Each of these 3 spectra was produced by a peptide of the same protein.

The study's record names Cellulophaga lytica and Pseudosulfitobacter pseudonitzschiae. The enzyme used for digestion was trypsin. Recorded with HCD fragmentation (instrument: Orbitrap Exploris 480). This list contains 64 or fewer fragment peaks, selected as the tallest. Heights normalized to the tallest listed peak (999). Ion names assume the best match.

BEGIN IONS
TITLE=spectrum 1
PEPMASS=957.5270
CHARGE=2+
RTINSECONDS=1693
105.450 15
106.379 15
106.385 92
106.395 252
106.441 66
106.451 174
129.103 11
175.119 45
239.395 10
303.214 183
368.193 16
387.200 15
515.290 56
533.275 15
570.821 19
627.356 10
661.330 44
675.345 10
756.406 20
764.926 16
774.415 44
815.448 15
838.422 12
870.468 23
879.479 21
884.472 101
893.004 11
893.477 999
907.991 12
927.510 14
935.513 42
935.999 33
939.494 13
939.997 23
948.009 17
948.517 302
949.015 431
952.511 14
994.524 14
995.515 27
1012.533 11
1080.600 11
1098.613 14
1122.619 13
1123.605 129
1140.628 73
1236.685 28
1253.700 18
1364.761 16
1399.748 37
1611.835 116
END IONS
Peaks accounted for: y2 (303.214); y4 (515.290); y9 (1140.628); y9^2+ (570.821); y10 (1253.700); y10^2+ (627.356); y12^2+ (764.926); y13^2+ (815.448); y15^2+ (879.479); y16^2+ (907.991); b6 (533.275); b7 (661.330); b8 (774.415); b13 (1399.748); b15 (1611.835); b16^2+ (884.472); y9-H2O (1122.619); y9-NH3 (1123.605); y10-NH3 (1236.685); y11-NH3 (1364.761); y15-H2O^2+ (870.468); b5-H2O (368.193); b8-H2O (756.406); a2 (129.103); p-H2O^2+ (948.517); p-NH3^2+ (949.015)
Candidate: VGGATFQIPMQIRPDRK, high

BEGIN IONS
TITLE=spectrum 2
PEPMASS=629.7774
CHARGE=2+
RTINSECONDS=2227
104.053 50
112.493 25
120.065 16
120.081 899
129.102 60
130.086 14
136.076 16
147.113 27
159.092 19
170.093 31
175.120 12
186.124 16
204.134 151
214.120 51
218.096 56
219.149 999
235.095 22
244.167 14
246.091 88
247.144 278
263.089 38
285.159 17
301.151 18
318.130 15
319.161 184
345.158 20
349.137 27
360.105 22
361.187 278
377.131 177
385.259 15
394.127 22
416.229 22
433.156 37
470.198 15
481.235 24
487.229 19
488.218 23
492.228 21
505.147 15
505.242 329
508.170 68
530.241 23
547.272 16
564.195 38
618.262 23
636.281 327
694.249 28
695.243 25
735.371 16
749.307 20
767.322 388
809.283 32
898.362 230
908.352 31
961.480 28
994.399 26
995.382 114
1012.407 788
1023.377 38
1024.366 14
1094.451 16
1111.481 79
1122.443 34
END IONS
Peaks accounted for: y1 (147.113); y2 (204.134); y3 (319.161); y4 (505.242); y5 (636.281); y6 (767.322); y7 (898.362); y8 (1012.407); y9 (1111.481); b2 (247.144); b3 (361.187); b4 (492.228); y1-H2O (129.102); y1-NH3 (130.086); y2-H2O (186.124); y3-H2O (301.151); y4-H2O (487.229); y4-NH3 (488.218); y6-H2O (749.307); y8-H2O (994.399); y8-NH3 (995.382); y9-NH3 (1094.451); a2 (219.149); int(VN) (214.120); int(NM-CO) (218.096); int(MM-CO) (235.095); int(NM) (246.091); int(MM) (263.089); int(MW) (318.130); int(VNM) (345.158); int(NMM) (377.131); int(MMM) (394.127); int(MWD) (433.156); int(NMMM) (508.170); int(MMWD) (564.195); Imm-M (104.053); Imm-F (120.081); Imm-W (159.092)
Candidate: FVNMMMWDGK, high

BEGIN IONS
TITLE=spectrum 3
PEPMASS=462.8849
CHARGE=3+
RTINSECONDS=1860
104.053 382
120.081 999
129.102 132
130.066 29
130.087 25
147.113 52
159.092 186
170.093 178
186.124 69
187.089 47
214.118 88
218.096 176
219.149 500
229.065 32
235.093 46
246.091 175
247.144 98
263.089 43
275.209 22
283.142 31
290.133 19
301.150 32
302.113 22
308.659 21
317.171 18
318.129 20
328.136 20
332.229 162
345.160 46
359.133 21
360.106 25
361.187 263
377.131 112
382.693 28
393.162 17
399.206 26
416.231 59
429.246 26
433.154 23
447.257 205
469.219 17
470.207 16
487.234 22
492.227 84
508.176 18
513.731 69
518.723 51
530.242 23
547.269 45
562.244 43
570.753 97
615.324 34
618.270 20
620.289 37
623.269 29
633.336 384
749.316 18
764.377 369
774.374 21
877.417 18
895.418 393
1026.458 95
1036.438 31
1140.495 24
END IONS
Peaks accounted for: y1 (147.113); y2 (275.209); y3 (332.229); y4 (447.257); y5 (633.336); y5^2+ (317.171); y6 (764.377); y6^2+ (382.693); y7 (895.418); y8 (1026.458); y8^2+ (513.731); y9 (1140.495); y9^2+ (570.753); y10^2+ (620.289); b2 (247.144); b3 (361.187); b4 (492.227); b5 (623.269); y1-H2O (129.102); y1-NH3 (130.087); y4-H2O (429.246); y5-H2O (615.324); y5-NH3^2+ (308.659); y9-NH3^2+ (562.244); a2 (219.149); int(GK) (186.124); int(VN) (214.118); int(NM-CO) (218.096); int(MM-CO) (235.093); int(NM) (246.091); int(MM) (263.089); int(MW-CO) (290.133); int(DGK) (301.150); int(WD) (302.113); int(MW) (318.129); int(VNM) (345.160); int(WDG) (359.133); int(NMM) (377.131); int(MWD) (433.154); int(NMMM) (508.176); Imm-M (104.053); Imm-F (120.081); Imm-W (159.092)
Candidate: FVNMMMWDGKK, high

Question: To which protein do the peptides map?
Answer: Small ribosomal subunit protein uS7 (rpsG, F0REY9, Cellulophaga lytica).

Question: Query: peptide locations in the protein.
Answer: FVNMMMWDGK (25-34), FVNMMMWDGKK (25-35), VGGATFQIPMQIRPDRK (82-98).

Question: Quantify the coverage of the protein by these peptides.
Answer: The covered part amounts to 28 of 158 residues (18%).